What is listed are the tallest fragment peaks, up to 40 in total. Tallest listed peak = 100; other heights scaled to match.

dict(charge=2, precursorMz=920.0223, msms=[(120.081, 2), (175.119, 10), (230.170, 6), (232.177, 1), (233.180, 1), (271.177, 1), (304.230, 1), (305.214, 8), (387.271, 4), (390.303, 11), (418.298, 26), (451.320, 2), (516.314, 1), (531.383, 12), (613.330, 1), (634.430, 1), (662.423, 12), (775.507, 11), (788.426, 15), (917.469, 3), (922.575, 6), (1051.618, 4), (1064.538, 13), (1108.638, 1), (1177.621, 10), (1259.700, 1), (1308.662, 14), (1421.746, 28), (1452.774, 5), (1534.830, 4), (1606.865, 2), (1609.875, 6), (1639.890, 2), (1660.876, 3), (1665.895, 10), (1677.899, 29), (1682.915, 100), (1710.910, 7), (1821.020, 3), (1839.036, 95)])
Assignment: (tmtpro)-ILMIFEGTNEVLR - confident, 99%
Elemental formula: C77[13C]7H140N18[15N]2O23S; Monoisotopic mass: 1838.0296 Da; Error: +0.2 ppm; Bonds covered: 10 of 12; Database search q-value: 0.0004; Organism: Python bivittatus; Precursor neutral mass: 1838.030 Da
Interpreted peaks: 120.08 = immonium F | 175.12 = y1+ | 271.18 = y2-NH3+ | 305.21 = intact tag | 387.27 = y3+ | 390.30 = a1+ | 418.30 = b1+ | 516.31 = y4+ | 531.38 = b2+ | 613.33 = y5-NH3+ | 634.43 = a3+ | 662.42 = b3+ | 775.51 = b4+ | 788.43 = y7+ | 917.47 = y8+ | 922.58 = b5+ | 1051.62 = b6+ | 1064.54 = y9+ | 1108.64 = b7+ | 1177.62 = y10+ | 1308.66 = y11+ | 1421.75 = y12+ | 1452.77 = b10+ | 1839.04 = precursor+

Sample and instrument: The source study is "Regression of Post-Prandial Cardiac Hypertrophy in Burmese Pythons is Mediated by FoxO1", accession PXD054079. Derived from Python bivittatus. The sample: material: heart ventricle tissue; mixed: pooled feeding timepoints (TMT multiplex). Protease for the digest: trypsin. Instrument | Q Exactive HF-X. Charge deconvolution was applied to those fragments whose charge was readable.